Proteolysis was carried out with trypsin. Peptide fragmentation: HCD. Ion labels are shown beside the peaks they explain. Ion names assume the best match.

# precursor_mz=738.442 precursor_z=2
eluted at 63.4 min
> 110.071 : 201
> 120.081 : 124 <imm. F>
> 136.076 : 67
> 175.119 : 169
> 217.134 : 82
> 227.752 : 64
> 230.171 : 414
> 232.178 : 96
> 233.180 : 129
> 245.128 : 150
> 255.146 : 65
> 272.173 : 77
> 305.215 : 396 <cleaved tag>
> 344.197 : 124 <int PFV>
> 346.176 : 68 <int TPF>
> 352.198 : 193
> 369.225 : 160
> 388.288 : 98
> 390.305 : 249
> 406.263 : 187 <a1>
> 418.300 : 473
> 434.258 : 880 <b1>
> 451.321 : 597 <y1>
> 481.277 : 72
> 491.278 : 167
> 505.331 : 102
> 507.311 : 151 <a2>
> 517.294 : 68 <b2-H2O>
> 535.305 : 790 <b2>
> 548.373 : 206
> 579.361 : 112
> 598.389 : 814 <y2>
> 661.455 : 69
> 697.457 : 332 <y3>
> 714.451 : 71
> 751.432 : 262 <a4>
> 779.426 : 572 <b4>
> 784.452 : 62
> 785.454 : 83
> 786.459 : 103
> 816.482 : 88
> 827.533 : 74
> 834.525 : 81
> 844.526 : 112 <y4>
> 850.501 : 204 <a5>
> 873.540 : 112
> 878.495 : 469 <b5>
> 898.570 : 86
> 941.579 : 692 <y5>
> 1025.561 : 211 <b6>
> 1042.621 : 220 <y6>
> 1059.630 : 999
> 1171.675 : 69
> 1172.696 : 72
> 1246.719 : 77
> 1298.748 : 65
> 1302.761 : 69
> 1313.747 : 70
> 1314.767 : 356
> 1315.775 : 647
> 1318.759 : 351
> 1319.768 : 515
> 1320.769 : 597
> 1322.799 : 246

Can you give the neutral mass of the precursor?
The m/z less the proton mass (1.00728), all multiplied by 2, is 1474.869 Da.

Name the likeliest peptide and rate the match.
(+304.21)-ETPFVFK(+304.21) [99%]
Further peaks fit a co-eluting peptide: (+304.21)-LPQALAPLPPR (2+, m/z 738.97): 175.119 y1, 272.173 y2, 369.225 y3, 579.361 y5, 714.451 b4, 827.533 b5, 834.525 y8, 898.570 b6, 1059.630 y10